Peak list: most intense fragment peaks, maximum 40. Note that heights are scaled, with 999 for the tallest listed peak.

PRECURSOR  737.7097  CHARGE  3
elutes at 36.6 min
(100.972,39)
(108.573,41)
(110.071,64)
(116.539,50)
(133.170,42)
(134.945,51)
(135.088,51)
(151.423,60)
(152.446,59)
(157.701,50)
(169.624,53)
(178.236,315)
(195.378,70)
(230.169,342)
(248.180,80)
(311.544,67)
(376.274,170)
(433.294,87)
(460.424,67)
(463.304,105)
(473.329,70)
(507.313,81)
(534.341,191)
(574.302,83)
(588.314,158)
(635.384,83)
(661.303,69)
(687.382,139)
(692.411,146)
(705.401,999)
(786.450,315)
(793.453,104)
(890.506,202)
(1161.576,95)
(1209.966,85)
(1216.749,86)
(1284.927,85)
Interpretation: [TMT6plex]-TQEVVC[Carbamidomethyl]TNC[Carbamidomethyl]PTGTTGK[TMT6plex] (secure, 99%)
Modified residues: a TMT 6/10/11-plex tag on the N-terminus, carbamidomethylation on C6, carbamidomethylation on C9 and a TMT 6/10/11-plex tag on K16
Calculated mass: 2210.1077 Da
Mass error: -0.2 ppm
Share of listed intensity explained: 42%
Backbone bonds with an ion: 11 of 15
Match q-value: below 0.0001
Fragment assignments: 230.169 tag ion | 376.274 y1 | 433.294 y2 | 534.341 y3 | 588.314 b3 | 635.384 y4 | 687.382 b4 | 692.411 y5 | 786.450 b5 | 793.453 y6 | 890.506 y7 | 1161.576 b8

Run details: Organism: Felis catus. Conditions of this sample: material: kidney cortex. For digestion, trypsin was used. MS used: Orbitrap Fusion Lumos.